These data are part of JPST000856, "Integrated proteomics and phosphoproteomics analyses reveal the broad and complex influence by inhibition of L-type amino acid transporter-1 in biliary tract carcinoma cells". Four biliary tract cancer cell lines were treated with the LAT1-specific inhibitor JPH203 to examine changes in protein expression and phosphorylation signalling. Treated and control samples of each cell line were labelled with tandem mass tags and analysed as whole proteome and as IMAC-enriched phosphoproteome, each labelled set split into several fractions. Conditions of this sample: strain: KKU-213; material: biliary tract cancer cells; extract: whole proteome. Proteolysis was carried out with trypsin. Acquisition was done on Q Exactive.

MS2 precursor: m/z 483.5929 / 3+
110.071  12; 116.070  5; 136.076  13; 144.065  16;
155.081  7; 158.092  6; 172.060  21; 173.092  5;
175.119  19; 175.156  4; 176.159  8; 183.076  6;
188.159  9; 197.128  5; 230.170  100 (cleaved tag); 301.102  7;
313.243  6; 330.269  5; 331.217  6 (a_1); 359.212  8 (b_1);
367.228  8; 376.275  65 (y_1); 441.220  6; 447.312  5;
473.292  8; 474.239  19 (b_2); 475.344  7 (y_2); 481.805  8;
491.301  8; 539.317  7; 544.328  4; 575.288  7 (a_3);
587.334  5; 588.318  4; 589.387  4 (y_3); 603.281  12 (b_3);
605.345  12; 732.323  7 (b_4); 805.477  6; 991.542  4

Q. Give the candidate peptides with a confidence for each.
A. [TMT6plex]-EDEEQNVK[TMT6plex] - 0.99

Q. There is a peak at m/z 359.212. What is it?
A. The peak at m/z 359.212 is b_1: the first residue (E), charge 1+.

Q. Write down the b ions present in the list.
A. b1, b2, b3 and b4.

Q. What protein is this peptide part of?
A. Coiled-coil domain-containing protein 93 (CCDC93, Q567U6), residues 19 to 26.